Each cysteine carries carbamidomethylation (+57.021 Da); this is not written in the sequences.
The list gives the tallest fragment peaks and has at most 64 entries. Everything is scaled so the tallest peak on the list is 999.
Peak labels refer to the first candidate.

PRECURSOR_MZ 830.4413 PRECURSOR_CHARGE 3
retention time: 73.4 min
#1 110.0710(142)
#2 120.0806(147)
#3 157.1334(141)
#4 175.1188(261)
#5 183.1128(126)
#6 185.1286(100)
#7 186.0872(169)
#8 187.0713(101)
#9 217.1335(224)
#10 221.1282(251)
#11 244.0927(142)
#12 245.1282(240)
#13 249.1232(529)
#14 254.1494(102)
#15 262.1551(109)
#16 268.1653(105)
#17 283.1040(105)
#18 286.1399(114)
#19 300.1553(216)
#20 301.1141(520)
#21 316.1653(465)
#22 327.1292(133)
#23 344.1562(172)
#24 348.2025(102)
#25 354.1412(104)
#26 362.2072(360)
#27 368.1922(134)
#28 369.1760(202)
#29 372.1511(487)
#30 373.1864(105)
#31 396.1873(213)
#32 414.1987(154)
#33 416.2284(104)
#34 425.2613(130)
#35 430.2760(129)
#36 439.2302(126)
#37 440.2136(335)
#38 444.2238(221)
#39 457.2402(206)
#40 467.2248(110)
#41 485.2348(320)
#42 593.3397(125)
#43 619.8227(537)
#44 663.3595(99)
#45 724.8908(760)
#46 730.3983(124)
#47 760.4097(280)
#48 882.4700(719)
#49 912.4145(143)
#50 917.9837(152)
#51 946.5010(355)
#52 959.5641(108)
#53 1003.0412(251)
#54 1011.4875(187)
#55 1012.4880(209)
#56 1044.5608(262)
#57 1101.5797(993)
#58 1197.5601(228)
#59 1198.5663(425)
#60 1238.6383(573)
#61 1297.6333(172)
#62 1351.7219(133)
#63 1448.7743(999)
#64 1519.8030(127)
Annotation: 175.1188 y1 +R, 430.2760 y4 +ALA, 593.3397 y5 +Y, 730.3983 y6 +H, 1044.5608 y10, 1101.5797 y11 +G, 1238.6383 y12 +H, 619.8227 y12²⁺, 1351.7219 y13 +L, 1448.7743 y14 +P, 724.8908 y14²⁺, 1519.8030 y15 +A, 760.4097 y15²⁺, 882.4700 y17²⁺ +PF, 917.9837 y18²⁺ +A, 946.5010 y19²⁺ +G, 1003.0412 y20²⁺ +L, 186.0872 b3 +GGA, 301.1141 b4 +D, 372.1511 b5 +A, 485.2348 b6 +L, 283.1040 b4-H2O, 354.1412 b5-H2O, 467.2248 b6-H2O, 344.1562 a5, 457.2402 a6, 157.1334 internal-AL-CO, 185.1286 internal-AL, 187.0713 internal-AD, 217.1335 internal-PF-CO, 244.0927 internal-GAD, 245.1282 internal-PF, 300.1553 internal-DAL, 316.1653 internal-APF, 348.2025 internal-PLH, 373.1864 internal-GAPF, 663.3595 internal-PFAPLH, 110.0710 Imm-H, 120.0806 Imm-F
First choice: GGADALLGAPFAPLHGGGSLHYALAR
Posterior probability: 99%
Theoretical neutral mass: 2488.2975 Da
Intensity explained: 69%
From protein: Neurofilament heavy polypeptide (NEFH, P12036)
Protein positions: 5-30
Neutral mass: 2488.302 Da
Order not fixed by the main ion series: G1-A3, P10-F11, G17-L20, A23-A25

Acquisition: Sample organism: Homo sapiens. Sample conditions: clinical group: histologically normal; time: adult; material: frontal cortex; extract: basic reversed-phase peptide fractionation; method: basic reversed-phase fractionation, LTQ Orbitrap Elite; fraction: 04. Fragmentation = HCD.